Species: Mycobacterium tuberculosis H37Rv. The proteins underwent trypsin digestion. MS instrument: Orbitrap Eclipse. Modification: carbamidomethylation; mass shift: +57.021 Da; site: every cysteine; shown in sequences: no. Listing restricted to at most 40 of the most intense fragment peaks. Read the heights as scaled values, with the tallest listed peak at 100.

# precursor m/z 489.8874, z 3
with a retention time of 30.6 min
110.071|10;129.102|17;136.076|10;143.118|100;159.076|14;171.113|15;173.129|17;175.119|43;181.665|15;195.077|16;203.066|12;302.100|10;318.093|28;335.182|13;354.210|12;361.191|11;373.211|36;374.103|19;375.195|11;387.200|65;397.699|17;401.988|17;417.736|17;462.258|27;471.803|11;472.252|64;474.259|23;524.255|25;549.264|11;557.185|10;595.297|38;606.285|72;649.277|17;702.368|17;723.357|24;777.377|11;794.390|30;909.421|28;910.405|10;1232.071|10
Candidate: GISDDADAQAHPDR - almost certain, 99%
Mods: none | Calculated monoisotopic mass: 1466.6386 Da | Precursor error: +1.2 ppm | Matched intensity: 48% | Bonds covered: 8 of 13 | Source protein: Putative amidase AmiB2 (amiB2, P9WQ97) | Residues: 312-325 | Precursor neutral mass: 1466.640 Da | Stretches of unproven order: G1-I2, S3-A6, P12-D13
Explained peaks: 110.071 H immonium, 143.118 a2+, 171.113 b2+, 175.119 y1+, 203.066 internal SD, 302.100 internal DDA, 318.093 internal SDD, 387.200 y3+, 397.699 y7++, 524.255 y4+, 595.297 y5+, 649.277 y12++, 723.357 y6+, 794.390 y7+, 909.421 y8+